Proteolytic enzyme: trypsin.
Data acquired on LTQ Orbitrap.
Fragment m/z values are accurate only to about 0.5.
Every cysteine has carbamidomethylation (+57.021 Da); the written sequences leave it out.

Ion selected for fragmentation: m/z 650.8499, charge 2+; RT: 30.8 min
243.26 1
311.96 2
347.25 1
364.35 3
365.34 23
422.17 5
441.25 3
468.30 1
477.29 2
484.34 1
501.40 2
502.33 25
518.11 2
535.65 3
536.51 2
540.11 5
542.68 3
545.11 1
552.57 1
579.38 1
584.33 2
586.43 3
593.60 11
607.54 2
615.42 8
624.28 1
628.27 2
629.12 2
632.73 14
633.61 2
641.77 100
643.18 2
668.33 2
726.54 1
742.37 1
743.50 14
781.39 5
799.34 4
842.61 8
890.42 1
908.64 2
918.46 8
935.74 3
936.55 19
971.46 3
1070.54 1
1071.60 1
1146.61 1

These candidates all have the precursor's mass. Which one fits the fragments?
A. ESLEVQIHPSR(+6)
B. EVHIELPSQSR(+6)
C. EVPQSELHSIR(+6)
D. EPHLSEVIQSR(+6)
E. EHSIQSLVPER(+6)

A fits best. In terms of matched b and y ions, the counts are 12 for A, 5 for B, 3 for C, 4 for D and 2 for E.

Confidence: 99%
Annotation: 365.34 = y3 | 502.33 = y4 | 615.42 = y5 | 743.50 = y6 | 842.61 = y7 | 971.46 = y8 | 586.43 = y10^2 | 799.34 = b7 | 936.55 = b8 | 441.25 = b4-H2O | 781.39 = b7-H2O | 918.46 = b8-H2O | 641.77 = precursor-H2O^2